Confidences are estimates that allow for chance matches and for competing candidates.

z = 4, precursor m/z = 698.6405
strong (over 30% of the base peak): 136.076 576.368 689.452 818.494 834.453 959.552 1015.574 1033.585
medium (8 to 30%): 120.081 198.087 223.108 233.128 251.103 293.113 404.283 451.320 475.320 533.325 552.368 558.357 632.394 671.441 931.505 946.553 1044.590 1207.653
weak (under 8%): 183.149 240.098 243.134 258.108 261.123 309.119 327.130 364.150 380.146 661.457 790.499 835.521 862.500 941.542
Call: (tmtpro)-EVVSDPIYVEVQGLPYFTK(tmtpro)
Estimated confidence: 98%
Mods: a TMTpro tag on the N-terminus and a TMTpro tag on K19
Precursor error: -0.4 ppm
Intensity explained: 33%
Bonds covered: 10 of 18
Species: Rattus norvegicus
Measured neutral mass: 2790.533 Da
Peaks accounted for:
451.32  y1
552.37  y2
862.50  y4
959.55  y5
533.33  b2
632.39  b3
834.45  b5
931.51  b6
1044.59  b7
1207.65  b8
941.54  y5-H2O
120.08  imm(F)
136.08  imm(Y)

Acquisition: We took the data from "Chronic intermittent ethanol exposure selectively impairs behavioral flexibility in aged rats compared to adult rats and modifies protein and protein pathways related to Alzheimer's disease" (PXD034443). Origin (species): Rattus norvegicus. Sample conditions: material: hippocampus; time: aged (70 weeks old at start); tmt mix: ethanol gavage and water gavage rats; fraction: 3. Digested with trypsin. Spectrometer: Q Exactive HF.